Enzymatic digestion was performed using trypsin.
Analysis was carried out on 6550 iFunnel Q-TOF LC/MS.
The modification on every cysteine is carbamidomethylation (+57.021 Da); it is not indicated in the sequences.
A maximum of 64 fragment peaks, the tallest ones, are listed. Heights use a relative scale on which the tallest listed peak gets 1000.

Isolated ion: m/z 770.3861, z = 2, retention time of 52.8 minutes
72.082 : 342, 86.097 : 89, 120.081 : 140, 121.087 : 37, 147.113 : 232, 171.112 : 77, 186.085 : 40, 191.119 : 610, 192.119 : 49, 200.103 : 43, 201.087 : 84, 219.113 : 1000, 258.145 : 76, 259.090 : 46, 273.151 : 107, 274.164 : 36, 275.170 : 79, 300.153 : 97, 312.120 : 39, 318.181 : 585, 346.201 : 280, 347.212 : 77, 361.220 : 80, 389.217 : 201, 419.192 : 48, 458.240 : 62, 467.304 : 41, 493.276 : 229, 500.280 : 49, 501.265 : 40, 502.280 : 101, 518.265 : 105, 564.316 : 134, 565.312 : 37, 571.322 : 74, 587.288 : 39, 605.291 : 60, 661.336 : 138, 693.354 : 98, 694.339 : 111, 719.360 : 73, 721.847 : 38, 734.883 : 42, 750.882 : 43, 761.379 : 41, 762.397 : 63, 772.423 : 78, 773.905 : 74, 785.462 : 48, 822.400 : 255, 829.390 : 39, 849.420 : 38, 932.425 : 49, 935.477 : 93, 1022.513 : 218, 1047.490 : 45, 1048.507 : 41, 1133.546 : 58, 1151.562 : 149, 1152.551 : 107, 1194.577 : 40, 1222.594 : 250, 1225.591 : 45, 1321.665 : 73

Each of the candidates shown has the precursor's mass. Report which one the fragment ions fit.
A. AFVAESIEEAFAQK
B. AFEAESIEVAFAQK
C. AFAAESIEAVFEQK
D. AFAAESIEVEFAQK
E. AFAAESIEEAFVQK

A
Series b and y, matched ions: 19 for A, 11 for B, 6 for C, 9 for D and 6 for E.

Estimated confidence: 0.99
Fragment assignments: {"Imm-V": 72.082, "Imm-L/I": 86.097, "Imm-F": 120.081, "y1": 147.113, "VA internal": 171.112, "a2": 191.119, "AQ internal": 200.103, "AE internal": 201.087, "b2": 219.113, "y2-NH3": 258.145, "EE internal": 259.090, "y2": 275.170, "VAE internal": 300.153, "b3": 318.181, "a4": 361.220, "b4": 389.217, "EAFA internal": 419.192, "y4": 493.276, "b5": 518.265, "y5": 564.316, "b6-H2O": 587.288, "b6": 605.291, "y12++": 661.336, "y6": 693.354, "precursor-H2O++": 761.379, "y7": 822.400, "y8": 935.477, "y9": 1022.513, "b10": 1047.490, "y10-H2O": 1133.546, "y10": 1151.562, "b11": 1194.577, "y11": 1222.594, "y12": 1321.665}